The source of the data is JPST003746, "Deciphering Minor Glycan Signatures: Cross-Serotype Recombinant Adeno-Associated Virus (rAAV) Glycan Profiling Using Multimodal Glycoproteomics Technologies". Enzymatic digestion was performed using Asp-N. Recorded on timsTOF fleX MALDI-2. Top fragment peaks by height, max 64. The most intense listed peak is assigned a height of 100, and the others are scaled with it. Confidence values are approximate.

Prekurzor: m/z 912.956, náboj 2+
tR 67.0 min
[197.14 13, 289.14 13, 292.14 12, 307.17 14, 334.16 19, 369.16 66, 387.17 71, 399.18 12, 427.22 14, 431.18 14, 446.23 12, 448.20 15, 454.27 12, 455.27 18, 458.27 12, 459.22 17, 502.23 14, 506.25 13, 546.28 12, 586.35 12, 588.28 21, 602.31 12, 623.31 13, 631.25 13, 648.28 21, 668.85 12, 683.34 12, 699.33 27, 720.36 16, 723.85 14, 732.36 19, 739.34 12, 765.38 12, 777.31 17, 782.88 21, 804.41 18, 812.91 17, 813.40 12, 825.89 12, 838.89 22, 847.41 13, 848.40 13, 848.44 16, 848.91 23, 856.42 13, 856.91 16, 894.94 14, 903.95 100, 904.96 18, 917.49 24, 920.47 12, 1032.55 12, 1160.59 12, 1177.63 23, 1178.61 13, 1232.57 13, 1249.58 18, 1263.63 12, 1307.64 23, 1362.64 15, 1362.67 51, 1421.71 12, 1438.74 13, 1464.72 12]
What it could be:
1) EAWFNEKSKELTTEI [0.99]
Modifications: none
Theoretical neutral mass: 1823.8941 Da
Intensity explained: 48%
Cleavages seen: 10 of 14
Observed mass: 1823.897 Da
Peak annotations:
1177.63 → y10
1438.74 → y12 +FN
812.91 → y13^2 +W
848.44 → y14^2 +A
387.17 → b3 +EAW
648.28 → b5 +FN
777.31 → b6 +E
1249.58 → b10
1362.67 → b11 +L
732.36 → b12^2 +T
782.88 → b13^2 +T
847.41 → b14^2 +E
1160.59 → y10-NH3
1421.71 → y12-NH3
804.41 → y13-NH3^2
369.16 → b3-H2O
631.25 → b5-NH3
1232.57 → b10-NH3
723.85 → b12-NH3^2
838.89 → b14-NH3^2
903.95 → precursor-H2O^2